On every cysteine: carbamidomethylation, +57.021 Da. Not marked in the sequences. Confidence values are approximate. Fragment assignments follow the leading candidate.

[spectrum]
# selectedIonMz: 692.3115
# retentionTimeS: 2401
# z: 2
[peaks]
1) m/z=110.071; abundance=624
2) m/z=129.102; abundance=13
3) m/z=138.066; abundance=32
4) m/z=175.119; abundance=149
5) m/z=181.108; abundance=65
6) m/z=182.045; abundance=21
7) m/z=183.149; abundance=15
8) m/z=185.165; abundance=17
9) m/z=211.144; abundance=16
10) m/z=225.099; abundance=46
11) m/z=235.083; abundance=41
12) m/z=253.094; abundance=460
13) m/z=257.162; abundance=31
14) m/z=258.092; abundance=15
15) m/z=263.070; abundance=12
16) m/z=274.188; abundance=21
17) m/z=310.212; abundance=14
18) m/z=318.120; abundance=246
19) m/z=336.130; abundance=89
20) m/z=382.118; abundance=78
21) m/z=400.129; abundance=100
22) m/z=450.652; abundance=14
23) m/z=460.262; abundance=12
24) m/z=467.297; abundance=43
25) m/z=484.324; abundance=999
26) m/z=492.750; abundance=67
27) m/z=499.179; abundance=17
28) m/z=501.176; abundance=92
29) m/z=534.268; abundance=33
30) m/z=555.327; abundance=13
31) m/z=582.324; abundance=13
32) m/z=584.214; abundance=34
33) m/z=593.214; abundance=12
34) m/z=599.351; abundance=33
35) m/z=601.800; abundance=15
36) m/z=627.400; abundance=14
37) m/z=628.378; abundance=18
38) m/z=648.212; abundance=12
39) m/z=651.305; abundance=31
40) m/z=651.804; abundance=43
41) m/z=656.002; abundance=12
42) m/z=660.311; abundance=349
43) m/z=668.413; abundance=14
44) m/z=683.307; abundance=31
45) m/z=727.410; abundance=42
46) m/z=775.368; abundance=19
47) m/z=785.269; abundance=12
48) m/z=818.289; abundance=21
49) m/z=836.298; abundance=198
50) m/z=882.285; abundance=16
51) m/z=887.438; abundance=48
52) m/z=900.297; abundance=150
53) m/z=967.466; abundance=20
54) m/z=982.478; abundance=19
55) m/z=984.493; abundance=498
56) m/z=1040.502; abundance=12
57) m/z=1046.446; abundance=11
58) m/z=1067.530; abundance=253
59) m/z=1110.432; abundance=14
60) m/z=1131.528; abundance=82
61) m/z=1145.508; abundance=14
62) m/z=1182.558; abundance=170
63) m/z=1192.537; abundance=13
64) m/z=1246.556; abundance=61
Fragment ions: [(175.119, "y1"), (274.188, "y2"), (484.324, "y4"), (599.351, "y5"), (727.410, "y6"), (887.438, "y7"), (984.493, "y8"), (492.750, "y8²⁺"), (1131.528, "y9"), (1246.556, "y10"), (253.094, "b2"), (400.129, "b3"), (785.269, "b6"), (900.297, "b7"), (450.652, "b7²⁺"), (499.179, "b8²⁺"), (1110.432, "b9"), (257.162, "y2-NH3"), (467.297, "y4-NH3"), (582.324, "y5-NH3"), (967.466, "y8-NH3"), (1067.530, "y9-CH4SO"), (1182.558, "y10-CH4SO"), (235.083, "b2-H2O"), (336.130, "b3-CH4SO"), (382.118, "b3-H2O"), (593.214, "b5-CH4SO"), (836.298, "b7-CH4SO"), (882.285, "b7-H2O"), (1145.508, "b10-CH4SO"), (225.099, "a2"), (660.311, "precursor-CH4SO²⁺"), (683.307, "precursor-H2O²⁺"), (183.149, "internal-PI-CO"), (211.144, "internal-PI"), (258.092, "internal-PC"), (263.070, "internal-DM[Oxidation]"), (310.212, "internal-PIV"), (501.176, "internal-PCQD"), (110.071, "imm(H)")]
Peptide matches:
1) HDM[Oxidation]PCQDPIVR 99%
Mods: oxidation on M3; Calculated mass: 1382.6071 Da; Precursor mass error: +1.0 ppm; Explained intensity: 87%; Bond coverage: 10 of 10; Source protein: NADPH-dependent glutamate synthase (gltA, A0A857DIQ5); Measured neutral mass: 1382.608 Da; Order not shown by the fragments: none

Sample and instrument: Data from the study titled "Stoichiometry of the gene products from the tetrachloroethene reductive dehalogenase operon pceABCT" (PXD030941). This sample is of Dehalobacter restrictus origin. Cell-free extracts and soluble and membrane fractions from cultures grown on H2 with tetrachloroethene were analysed by discovery shotgun proteomics. These runs guided peptide selection for a targeted, heavy-peptide quantification. Proteins were digested with trypsin. Instrument and fragmentation method: Orbitrap Exploris 480, HCD.